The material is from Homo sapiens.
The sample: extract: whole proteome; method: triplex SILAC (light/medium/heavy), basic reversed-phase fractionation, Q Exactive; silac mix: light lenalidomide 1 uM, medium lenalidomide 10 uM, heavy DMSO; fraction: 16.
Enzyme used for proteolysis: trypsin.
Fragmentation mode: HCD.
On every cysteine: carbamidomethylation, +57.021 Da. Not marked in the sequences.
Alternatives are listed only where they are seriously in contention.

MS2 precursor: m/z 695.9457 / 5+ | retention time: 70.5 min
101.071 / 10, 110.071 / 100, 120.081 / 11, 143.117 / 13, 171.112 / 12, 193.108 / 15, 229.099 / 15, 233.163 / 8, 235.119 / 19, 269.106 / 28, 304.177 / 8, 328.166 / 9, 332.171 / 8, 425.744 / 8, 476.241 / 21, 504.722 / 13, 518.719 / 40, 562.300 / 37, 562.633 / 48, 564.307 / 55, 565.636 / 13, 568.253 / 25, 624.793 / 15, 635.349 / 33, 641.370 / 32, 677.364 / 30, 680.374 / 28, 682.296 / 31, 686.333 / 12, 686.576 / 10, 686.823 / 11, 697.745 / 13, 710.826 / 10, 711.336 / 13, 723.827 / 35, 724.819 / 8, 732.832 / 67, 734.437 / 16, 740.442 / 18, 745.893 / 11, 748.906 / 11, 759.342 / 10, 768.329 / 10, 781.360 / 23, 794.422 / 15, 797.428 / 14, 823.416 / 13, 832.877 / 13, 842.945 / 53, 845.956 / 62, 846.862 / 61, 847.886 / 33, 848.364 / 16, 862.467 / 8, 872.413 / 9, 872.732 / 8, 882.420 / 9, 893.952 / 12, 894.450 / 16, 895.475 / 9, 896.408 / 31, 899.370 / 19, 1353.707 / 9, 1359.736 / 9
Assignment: HMELEQMHVLDTPMVPPHPSLGHQVSYLPR (confidence 0.90)
Modified residues: none | Molecular formula: C154H239N43O43S3 | Share of listed intensity explained: 52% | Backbone bonds with an ion: 14 of 29 | Source protein: Transcription factor PU.1 (SPI1, P17947) | Residues: 87-116 | Taxon: Homo sapiens
Annotation:
immonium H 110.07
b12^2+ 732.83
y15^2+ 842.95
y15^3+ iso1 562.63
b8^2+ 518.72
y15^3+ 562.30
b12-18^2+ 723.83
y5 635.35
b15^2+ 896.41
y12^2+ 677.36
b2 269.11
b9^2+ 568.25
b13^2+ 781.36
b7 899.37
internal PH 235.12
b10^2+ 624.79
y14^2+ 794.42
internal PM 229.10
internal LG-28 143.12
internal LG 171.11
y13^2+ 745.89
b6 768.33
immonium Q 101.07
internal PMV 328.17
y7 862.47
internal PPH 332.17